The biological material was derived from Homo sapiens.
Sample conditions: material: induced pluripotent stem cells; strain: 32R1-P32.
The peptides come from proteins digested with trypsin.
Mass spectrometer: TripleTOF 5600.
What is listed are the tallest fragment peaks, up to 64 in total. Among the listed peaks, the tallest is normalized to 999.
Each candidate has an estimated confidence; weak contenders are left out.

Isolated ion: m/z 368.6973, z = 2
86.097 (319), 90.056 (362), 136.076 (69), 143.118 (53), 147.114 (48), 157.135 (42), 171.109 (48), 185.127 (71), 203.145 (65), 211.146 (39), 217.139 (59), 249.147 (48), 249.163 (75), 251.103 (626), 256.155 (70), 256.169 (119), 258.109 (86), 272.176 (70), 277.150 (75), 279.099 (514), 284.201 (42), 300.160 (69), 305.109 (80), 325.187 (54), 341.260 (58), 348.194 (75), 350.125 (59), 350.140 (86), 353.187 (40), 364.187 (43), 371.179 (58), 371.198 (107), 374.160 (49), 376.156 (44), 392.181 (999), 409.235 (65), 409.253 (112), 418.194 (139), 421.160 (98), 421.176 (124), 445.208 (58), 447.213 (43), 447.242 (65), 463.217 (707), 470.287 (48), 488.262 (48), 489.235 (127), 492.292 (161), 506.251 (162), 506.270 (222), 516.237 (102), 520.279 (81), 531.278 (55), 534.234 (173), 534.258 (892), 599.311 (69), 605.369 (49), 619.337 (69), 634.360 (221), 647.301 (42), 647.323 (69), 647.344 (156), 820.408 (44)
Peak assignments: 90.06 y1, 279.10 b2, 392.18 b3, 463.22 b4, 534.26 b5, 647.34 b6, 185.13 y2-18, 256.17 y3-18, 445.21 b4-18, 516.24 b5-18, 251.10 a2, 364.19 a3, 348.19 internal-YLA, 86.10 L/I immonium, 136.08 Y immonium
Call: DYLAALA
Estimated probability: 0.65
Close rivals: DYLAAIA 0.30